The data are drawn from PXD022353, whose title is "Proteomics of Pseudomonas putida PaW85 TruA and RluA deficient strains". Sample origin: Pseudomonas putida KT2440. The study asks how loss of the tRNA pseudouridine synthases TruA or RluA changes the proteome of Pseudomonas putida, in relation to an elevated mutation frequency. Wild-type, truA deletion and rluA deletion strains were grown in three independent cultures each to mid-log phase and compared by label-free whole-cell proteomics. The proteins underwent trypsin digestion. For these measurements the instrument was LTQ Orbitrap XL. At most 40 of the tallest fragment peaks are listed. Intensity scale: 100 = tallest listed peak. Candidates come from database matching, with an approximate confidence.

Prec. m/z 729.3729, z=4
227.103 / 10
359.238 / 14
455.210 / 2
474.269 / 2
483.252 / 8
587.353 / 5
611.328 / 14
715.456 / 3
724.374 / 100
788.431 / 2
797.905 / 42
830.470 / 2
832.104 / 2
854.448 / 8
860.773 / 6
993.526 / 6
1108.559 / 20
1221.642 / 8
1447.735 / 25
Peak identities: {"y12^2": 724.374, "y13^2": 797.905, "y12": 1447.735, "y9": 1108.559, "y3": 359.238, "y10^2": 611.328, "internal-PE": 227.103, "y10": 1221.642, "y12^3": 483.252, "y14^2": 854.448, "y8": 993.526, "y22^3": 860.773, "y5": 587.353, "y4": 474.269, "internal-PEID": 455.210, "y7": 830.470}
Candidate peptides:
#1 GNYSMGVKEQIIFPEIDYDKIDALR	99%
Formula: C131H204N32O41S | Error: +1.5 ppm | Bonds covered: 11 of 24 | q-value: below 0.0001 | From protein: Large ribosomal subunit protein uL5 (rplE, Q88QM3) | Organism: Pseudomonas putida | Measured neutral mass: 2913.462 Da